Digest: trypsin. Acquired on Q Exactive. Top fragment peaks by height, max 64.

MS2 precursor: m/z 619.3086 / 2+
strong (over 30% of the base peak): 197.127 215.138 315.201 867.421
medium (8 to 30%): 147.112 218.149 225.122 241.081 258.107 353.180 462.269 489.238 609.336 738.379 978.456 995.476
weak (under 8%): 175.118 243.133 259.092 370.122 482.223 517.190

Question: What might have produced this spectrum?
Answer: EIQEEFFPAK (confidence 99%)

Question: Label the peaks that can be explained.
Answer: 147.112 y1 | 215.138 a2 | 218.149 y2 | 225.122 b2-H2O | 241.081 internal EE-H2O | 243.133 b2 | 258.107 internal QE | 259.092 internal EE | 315.201 y3 | 353.180 b3-H2O | 462.269 y4 | 482.223 b4-H2O | 489.238 y8-H2O^2+ | 609.336 y5 | 738.379 y6 | 867.421 y7 | 978.456 y8-NH3 | 995.476 y8

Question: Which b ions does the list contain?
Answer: b2.

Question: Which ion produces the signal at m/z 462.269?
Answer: m/z 462.269 is assigned as y4, that is, the last 4 residues (FPAK), charge 1+.